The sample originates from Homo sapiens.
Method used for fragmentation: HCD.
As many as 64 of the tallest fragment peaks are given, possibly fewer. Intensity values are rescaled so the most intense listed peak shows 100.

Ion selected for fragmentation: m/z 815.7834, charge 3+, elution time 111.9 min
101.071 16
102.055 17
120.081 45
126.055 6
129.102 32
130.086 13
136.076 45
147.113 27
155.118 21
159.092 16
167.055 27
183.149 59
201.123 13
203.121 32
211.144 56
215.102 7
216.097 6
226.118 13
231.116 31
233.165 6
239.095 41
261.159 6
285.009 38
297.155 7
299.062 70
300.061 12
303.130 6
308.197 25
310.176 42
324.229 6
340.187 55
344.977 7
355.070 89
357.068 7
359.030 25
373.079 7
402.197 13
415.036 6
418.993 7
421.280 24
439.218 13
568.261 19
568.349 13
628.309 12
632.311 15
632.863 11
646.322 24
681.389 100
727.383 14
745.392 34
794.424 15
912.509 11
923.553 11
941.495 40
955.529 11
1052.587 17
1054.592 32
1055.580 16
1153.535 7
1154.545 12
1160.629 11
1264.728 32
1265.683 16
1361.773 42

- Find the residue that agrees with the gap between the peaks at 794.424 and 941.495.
  Gap of 147.071 observed, consistent with residue mass 147.068 for phenylalanine (F).

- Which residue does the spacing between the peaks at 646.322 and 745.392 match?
  The separation is 99.070, consistent with valine (V) at residue mass 99.068.

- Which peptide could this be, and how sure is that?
  VMLSSQVPLEPPLLFLLEEYK
Match confidence: firm

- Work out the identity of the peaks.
  101.07  imm(Q)
102.06  imm(E)
120.08  imm(F)
129.10  y1-H2O
130.09  y1-NH3
136.08  imm(Y)
147.11  y1
183.15  internal PL-CO
201.12  internal LS
203.12  a2
211.14  internal PL
216.10  internal SQ
231.12  b2
233.17  internal LF-CO
261.16  internal LF
303.13  internal SSQ
308.20  internal PPL
310.18  y2
324.23  internal PLL
340.19  internal PLE
402.20  internal SSQV
421.28  internal PPLL
439.22  y3
568.26  y4
568.35  internal PPLLF
628.31  b6-H2O
632.86  y10 2+
646.32  b6
681.39  y11 2+
727.38  b7-H2O
745.39  b7
794.42  y6
941.50  y7
955.53  b9
1264.73  y10
1361.77  y11